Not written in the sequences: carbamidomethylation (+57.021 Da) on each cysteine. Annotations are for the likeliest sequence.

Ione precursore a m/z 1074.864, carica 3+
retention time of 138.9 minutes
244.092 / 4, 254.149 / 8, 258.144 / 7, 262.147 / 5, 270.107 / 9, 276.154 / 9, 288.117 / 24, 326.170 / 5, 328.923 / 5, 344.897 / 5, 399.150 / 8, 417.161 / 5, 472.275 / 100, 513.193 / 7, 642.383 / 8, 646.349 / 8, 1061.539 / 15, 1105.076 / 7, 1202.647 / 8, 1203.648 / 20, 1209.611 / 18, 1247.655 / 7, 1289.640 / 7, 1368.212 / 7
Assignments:
y2 276.154
y4 472.275
y6 642.383
y11 1202.647
y20^2 1105.076
y26^2 1368.212
b3 288.117
b4 417.161
y2-18 258.144
b3-18 270.107
b4-18 399.150
internal-AGD 244.092
internal-PVE 326.170
What it could be:
1. AESEAGDASPVVTEADIQHIVSSWTGIPVEK | fairly confident
Formula: C140H220N36O51
Calculated mass: 3221.5728 Da
Share of listed intensity explained: 66%
Bonds covered: 8 of 30
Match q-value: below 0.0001
Measured neutral mass: 3221.570 Da
Residues whose order the peaks leave open: A1-S3, G6-V11, V12-I20, V21-T25, G26-I27, P28-V29, E30-K31

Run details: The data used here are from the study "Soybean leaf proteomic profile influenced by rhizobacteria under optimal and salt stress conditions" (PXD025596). Organism: Glycine max. Conditions of this sample: material: leaf; setting: growth chamber, vermiculite; time: 28 days after planting. Digestion protease: trypsin. Which instrument? Q Exactive HF.